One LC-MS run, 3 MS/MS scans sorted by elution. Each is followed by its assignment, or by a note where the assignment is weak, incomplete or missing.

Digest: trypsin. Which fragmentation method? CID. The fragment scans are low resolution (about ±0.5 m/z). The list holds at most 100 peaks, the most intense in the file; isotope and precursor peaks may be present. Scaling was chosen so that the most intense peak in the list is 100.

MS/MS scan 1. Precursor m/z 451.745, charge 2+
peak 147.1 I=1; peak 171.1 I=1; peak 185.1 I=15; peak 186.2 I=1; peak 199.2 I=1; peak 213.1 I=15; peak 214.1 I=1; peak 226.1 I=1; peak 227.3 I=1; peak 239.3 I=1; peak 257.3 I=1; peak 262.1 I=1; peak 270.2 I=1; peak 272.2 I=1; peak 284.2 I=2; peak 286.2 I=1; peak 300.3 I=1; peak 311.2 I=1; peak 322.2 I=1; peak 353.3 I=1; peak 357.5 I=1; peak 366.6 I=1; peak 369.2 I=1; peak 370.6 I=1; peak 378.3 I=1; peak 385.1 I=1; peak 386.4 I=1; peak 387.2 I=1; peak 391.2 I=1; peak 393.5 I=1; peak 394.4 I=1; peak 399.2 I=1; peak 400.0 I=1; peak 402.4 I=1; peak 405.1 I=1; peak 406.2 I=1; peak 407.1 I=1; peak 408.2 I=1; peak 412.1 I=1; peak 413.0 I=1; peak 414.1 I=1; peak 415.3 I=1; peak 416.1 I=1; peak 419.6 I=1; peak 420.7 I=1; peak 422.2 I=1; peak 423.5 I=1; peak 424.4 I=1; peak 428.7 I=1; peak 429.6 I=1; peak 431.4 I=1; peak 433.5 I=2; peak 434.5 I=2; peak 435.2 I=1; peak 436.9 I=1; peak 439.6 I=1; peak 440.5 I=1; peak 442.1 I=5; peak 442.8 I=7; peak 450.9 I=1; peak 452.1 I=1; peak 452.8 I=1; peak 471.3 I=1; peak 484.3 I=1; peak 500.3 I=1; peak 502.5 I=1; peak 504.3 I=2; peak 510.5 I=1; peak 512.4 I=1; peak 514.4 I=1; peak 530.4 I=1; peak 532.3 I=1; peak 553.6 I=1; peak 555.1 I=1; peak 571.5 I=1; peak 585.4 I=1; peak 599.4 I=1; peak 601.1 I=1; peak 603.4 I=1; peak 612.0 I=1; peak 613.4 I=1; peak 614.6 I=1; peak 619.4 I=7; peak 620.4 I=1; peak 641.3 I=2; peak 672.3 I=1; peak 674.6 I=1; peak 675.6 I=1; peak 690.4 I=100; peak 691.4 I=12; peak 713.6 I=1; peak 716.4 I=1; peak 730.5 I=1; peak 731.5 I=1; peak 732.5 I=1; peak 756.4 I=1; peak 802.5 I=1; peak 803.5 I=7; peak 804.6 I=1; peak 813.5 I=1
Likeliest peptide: VLADIEDK
Posterior probability: 95%
Interpreted peaks:
* 185.1 = a2
* 213.1 = b2
* 284.2 = b3
* 442.8 = precursor-H2O++
* 504.3 = y4
* 619.4 = y5
* 620.4 = y5 13C
* 690.4 = y6
* 691.4 = y6 13C
* 803.5 = y7
* 804.6 = y7 13C

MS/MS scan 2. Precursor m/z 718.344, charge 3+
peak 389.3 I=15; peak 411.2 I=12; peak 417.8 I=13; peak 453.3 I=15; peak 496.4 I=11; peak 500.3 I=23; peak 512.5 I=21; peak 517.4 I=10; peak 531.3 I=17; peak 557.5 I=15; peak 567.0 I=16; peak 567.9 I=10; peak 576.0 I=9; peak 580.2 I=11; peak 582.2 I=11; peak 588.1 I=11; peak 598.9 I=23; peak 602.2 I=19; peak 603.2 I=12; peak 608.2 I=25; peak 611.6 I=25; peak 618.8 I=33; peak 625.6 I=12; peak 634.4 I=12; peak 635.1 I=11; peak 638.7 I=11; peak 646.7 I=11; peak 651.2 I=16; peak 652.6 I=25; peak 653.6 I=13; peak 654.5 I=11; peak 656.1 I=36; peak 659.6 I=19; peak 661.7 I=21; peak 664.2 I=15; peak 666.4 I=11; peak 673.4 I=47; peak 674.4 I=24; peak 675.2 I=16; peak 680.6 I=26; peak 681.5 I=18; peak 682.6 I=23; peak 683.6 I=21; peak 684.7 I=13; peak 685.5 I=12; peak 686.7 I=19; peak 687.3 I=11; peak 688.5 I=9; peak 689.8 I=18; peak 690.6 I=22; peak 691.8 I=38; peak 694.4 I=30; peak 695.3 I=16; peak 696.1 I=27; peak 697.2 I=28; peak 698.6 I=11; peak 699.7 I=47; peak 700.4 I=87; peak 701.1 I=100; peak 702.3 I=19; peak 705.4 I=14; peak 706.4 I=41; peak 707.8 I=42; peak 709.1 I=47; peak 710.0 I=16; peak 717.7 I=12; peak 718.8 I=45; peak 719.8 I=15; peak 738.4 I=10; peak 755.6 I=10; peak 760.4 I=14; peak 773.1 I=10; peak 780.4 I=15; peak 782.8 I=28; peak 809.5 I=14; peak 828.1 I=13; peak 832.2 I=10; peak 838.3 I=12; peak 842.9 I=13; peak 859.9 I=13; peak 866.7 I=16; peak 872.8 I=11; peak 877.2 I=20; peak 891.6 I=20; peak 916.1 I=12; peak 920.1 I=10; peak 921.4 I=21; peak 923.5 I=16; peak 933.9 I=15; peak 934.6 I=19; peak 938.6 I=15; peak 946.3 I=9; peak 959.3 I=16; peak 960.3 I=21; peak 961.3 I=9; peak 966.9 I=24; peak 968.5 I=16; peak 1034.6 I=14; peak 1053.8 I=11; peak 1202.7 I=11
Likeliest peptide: none found

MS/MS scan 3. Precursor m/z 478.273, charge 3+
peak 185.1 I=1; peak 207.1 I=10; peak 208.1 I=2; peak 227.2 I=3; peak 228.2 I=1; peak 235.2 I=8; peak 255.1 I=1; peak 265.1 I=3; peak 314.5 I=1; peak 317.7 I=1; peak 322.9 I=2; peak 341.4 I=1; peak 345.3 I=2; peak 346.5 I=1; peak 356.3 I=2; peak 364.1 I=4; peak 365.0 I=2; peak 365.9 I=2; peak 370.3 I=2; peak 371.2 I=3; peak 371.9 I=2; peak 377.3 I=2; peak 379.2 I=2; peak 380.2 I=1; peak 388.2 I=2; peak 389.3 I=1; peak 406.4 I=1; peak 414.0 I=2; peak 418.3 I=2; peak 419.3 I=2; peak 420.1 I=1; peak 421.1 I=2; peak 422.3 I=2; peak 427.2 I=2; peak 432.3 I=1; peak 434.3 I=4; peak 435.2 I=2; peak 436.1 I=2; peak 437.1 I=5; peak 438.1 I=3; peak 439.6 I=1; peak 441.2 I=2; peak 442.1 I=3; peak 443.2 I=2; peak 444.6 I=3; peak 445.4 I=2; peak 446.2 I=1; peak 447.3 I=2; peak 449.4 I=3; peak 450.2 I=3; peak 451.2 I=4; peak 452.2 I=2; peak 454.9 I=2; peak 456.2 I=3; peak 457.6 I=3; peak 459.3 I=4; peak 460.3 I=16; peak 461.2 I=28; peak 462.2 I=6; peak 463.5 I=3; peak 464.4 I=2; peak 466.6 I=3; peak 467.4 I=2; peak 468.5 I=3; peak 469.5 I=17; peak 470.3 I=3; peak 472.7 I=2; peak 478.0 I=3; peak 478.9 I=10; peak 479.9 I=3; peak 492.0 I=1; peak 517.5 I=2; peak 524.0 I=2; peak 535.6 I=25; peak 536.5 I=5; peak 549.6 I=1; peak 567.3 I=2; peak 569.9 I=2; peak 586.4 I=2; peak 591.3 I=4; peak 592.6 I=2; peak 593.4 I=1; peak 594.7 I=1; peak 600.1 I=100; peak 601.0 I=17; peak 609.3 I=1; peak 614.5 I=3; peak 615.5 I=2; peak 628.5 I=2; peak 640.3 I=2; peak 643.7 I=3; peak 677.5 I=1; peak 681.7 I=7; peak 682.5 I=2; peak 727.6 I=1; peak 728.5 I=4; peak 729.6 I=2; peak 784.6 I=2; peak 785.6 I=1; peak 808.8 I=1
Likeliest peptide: AYELSLLGKPVDK
Posterior probability: 70%
Interpreted peaks:
* 207.1 = a2
* 235.2 = b2
* 364.1 = b3
* 535.6 = y10++
* 600.1 = y11++